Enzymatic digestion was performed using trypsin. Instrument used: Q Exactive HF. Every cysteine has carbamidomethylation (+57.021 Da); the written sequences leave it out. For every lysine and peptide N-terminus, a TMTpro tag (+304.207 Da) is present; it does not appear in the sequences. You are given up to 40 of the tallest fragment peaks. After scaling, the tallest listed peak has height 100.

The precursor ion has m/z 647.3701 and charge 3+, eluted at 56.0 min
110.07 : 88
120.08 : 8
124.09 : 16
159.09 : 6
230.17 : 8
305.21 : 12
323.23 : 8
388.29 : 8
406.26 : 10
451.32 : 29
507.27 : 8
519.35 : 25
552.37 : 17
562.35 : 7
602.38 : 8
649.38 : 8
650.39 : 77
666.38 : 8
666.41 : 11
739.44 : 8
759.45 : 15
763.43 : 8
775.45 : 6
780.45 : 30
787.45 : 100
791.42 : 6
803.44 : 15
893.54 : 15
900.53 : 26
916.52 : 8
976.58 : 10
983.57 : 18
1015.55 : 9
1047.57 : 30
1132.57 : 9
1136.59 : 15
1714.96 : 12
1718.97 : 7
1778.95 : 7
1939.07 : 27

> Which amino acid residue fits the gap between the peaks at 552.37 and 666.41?
The residue matching the gap of 114.04 is asparagine (N), residue mass 114.04.

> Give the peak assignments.
| m/z | ion |
|---|---|
| 110.07 | immonium H |
| 305.21 | tag ion |
| 406.26 | b1 |
| 451.32 | y1 |
| 519.35 | b2 |
| 552.37 | y2 |
| 649.38 | y3-NH3 |
| 650.39 | b3 |
| 666.41 | y3 |
| 759.45 | a4 |
| 763.43 | y4-NH3 |
| 780.45 | y4 |
| 787.45 | b4 |
| 893.54 | y5 |
| 900.53 | b5 |
| 976.58 | y6-CH4SO |
| 983.57 | b6-CH4SO |
| 1047.57 | b6 |

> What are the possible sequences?
TIMHLM[Oxidation]INNTK
Certainty: probable, 95%

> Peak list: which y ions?
y1, y2, y3, y4 and y5.